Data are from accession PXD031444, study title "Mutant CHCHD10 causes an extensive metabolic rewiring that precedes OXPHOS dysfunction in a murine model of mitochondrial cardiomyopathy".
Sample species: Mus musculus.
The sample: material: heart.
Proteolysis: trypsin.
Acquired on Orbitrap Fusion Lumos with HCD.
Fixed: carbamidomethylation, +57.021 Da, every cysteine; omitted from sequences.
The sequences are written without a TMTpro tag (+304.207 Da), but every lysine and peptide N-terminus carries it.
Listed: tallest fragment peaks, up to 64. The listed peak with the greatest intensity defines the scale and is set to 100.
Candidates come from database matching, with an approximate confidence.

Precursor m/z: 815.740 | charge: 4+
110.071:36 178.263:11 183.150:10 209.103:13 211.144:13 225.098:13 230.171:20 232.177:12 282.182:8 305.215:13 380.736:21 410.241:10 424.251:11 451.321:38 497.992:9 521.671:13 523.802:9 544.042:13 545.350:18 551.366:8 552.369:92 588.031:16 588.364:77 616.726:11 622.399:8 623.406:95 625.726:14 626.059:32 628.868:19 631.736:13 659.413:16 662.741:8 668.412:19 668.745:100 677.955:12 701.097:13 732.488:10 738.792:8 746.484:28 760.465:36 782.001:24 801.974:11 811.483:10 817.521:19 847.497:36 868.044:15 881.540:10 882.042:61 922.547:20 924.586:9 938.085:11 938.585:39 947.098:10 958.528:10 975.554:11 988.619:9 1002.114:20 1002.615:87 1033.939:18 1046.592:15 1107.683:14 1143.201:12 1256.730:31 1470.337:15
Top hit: KKGQHAAEIQPLAQSHATK, 0.99
Mods: only the fixed ones; Chemical formula: C120[13C]28H247N33[15N]8O39; Calculated mass: 3258.9307 Da; Backbone bonds with an ion: 15 of 18; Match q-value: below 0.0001; Source protein: Myoglobin (Mb, P04247); Species: Mus musculus; Order taken from the database: K1-Q4
Peak identities: 668.75 [b10+++] | 623.41 [y3] | 552.37 [y2] | 1002.62 [b10++] | 588.36 [b8+++] | 882.04 [b8++] | 938.59 [b9++] | 451.32 [y1] | 847.50 [y5] | 110.07 [H immonium] | 760.47 [y4] | 626.06 [b9+++] | 1256.73 [y9] | 746.48 [b5++] | 782.00 [b6++] | 380.74 [y4++] | 817.52 [b7++] | 628.87 [y9++] | 545.35 [b7+++] | 1046.59 [y7] | 1107.68 [b12++] | 225.10 [SH internal] | 209.10 [HA internal] | 701.10 [b11+++] | 521.67 [b6+++] | 305.22 [cleaved tag] | 211.14 [PL internal] | 1143.20 [b13++] | 677.96 [b4++] | 975.55 [y6] | 424.25 [y5++] | 183.15 [PL-CO internal] | 958.53 [y6-NH3] | 811.48 [precursor-NH3++++] | 410.24 [QPLA internal] | 523.80 [y7++] | 497.99 [b5+++] | 738.79 [b12+++] | 282.18 [PLA internal]